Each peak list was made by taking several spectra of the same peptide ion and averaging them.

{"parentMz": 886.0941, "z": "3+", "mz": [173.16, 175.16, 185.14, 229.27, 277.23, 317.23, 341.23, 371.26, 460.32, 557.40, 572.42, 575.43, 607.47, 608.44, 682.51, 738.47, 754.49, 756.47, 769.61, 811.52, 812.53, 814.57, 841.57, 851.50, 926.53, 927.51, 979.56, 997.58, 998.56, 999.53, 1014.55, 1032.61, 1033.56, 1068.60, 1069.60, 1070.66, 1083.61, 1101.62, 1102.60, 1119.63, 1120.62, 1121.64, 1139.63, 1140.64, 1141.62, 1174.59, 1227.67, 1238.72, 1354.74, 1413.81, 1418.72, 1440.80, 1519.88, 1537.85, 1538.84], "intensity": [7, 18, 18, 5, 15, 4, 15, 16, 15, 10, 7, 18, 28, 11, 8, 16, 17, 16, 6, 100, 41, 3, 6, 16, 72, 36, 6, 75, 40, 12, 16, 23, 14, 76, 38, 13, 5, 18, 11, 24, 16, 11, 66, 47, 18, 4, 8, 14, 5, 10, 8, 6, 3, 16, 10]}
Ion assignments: 175.16 = y1 | 173.16 = y3++ | 460.32 = y4 | 607.47 = y5 | 754.49 = y6 | 811.52 = y7 | 926.53 = y8 | 997.58 = y9 | 1068.60 = y10 | 1139.63 = y11 | 1238.72 = y12 | 1440.80 = y14 | 1537.85 = y15 | 769.61 = y15++ | 756.47 = b7 | 1119.63 = b10 | 1418.72 = b13 | 229.27 = y2-NH3 | 979.56 = y9-H2O | 1519.88 = y15-H2O | 575.43 = b6-H2O | 738.47 = b7-H2O | 851.50 = b8-H2O | 1014.55 = b9-H2O | 1101.62 = b10-H2O | 841.57 = a8 | 1032.61 = b9 or y19++ | 608.44 = y5 isotope | 812.53 = y7 isotope | 927.51 = y8 isotope | 998.56 = y9 isotope | 1069.60 = y10 isotope | 1102.60 = b10-H2O isotope | 1120.62 = b10 isotope | 1140.64 = y11 isotope | 1538.84 = y15 isotope
Best candidate: GHTPTVYLYSPSDVAAADGFFDVAR
Est. probability: 99%
Elemental formula: C121H174N30O38
Share of listed intensity explained: 83%
Bond coverage: 14 of 24
Stretches of unproven order: G1-Y7, L8-S10, S12-D13, V23-A24

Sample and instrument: The analysed material came from Zea mays. The technique used to fragment the peptides was HCD. Fragment masses are of low resolution, good to about 0.5 m/z.